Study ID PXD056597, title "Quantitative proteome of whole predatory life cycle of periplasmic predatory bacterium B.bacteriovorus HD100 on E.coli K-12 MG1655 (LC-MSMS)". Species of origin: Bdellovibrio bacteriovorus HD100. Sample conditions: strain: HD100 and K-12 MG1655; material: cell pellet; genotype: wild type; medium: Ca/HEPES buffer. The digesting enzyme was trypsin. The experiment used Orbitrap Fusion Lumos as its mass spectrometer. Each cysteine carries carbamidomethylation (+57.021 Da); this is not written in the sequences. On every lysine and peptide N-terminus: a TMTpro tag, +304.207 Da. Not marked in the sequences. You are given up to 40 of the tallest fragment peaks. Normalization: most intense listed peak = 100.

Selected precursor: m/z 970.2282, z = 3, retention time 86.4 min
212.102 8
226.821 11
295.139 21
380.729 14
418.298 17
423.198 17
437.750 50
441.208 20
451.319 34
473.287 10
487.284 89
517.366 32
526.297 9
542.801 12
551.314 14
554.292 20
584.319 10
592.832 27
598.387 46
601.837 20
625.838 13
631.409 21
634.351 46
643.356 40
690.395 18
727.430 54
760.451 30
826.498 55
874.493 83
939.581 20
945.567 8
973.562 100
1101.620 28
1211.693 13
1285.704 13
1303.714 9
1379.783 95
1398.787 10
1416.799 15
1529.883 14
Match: LVNENVQTTLIPAGGSAIVEFK (99%)
Chemical formula: C119[13C]14H220N28[15N]4O39
Monoisotopic mass: 2907.6567 Da
Share of listed intensity explained: 63%
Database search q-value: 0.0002
Species: Bdellovibrio bacteriovorus
Observed mass: 2907.663 Da
Residues whose order the peaks leave open: P12-A13, G14-A17
Ion assignments: 973.56: b6+, 1379.78: y11+, 874.49: b5+, 826.50: y4+, 727.43: y3+, 598.39: y2+, 451.32: y1+, 517.37: b2+, 760.45: b4+, 1101.62: b7+, 631.41: b3+, 939.58: y5+, 441.21: int PAGGSA, 690.40: y11++, 418.30: b1+, 1416.80: b10+, 1529.88: b11+, 1285.70: b9-H2O+, 1211.69: y9+, 1398.79: b10-H2O+, 1303.71: b9+, 945.57: a6+